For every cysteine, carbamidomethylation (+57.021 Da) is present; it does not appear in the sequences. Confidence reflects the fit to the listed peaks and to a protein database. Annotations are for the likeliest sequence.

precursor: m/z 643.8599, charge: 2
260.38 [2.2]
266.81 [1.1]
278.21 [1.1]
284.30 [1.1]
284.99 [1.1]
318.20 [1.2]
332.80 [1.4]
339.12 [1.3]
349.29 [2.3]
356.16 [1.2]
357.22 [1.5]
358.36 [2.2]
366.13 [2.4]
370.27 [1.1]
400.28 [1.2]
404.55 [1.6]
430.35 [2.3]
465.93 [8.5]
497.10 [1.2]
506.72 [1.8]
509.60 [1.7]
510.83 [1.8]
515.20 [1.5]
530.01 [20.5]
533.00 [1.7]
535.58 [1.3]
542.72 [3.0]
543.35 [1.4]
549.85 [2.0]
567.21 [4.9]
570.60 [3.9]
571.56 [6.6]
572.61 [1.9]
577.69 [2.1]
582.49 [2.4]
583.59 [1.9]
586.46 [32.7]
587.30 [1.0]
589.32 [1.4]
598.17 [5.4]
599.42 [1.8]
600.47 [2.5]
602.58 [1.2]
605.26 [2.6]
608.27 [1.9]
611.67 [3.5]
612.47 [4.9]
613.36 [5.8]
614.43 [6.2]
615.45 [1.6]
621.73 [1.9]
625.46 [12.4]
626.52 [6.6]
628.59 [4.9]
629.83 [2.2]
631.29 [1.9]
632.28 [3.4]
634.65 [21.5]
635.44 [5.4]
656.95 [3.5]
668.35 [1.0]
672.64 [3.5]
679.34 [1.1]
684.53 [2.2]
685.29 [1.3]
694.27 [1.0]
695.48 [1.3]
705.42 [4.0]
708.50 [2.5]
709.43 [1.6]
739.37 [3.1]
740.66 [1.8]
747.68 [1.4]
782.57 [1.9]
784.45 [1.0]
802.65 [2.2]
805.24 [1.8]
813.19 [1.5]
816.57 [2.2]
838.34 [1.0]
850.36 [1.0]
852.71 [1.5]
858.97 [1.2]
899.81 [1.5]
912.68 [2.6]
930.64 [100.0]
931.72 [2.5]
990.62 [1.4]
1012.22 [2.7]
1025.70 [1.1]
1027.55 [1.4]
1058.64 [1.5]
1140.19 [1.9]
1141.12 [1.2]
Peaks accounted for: 260.38 is y2 +LK, 705.42 is y6, 930.64 is y8 +PQ, 465.93 is y8^2, 530.01 is y9^2 +K, 586.46 is y10^2 +L, 582.49 is b5, 816.57 is y7-NH3, 708.50 is a7, 634.65 is p-H2O^2, 931.72 is y8+i
Putative peptide: DLKPQGPYQLK
Match confidence: secure
Lower-ranked matches: nothing close
PTMs: none
Elemental formula: C59H95N15O17
Calculated mass: 1285.7030 Da
Precursor mass error: +1.7 ppm
Bond coverage: 5 of 10
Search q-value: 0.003
Protein's organism: Saccharomyces cerevisiae
Observed mass: 1285.705 Da

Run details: Organism: Saccharomyces cerevisiae. Conditions of this sample: run type: fraction series; material: daughter cells; time: one synchronized cell cycle from virgin G1 cells; fraction: 22. enzyme=trypsin. Spectra were acquired on LTQ Orbitrap. The fragment scans are low resolution (about ±0.5 m/z).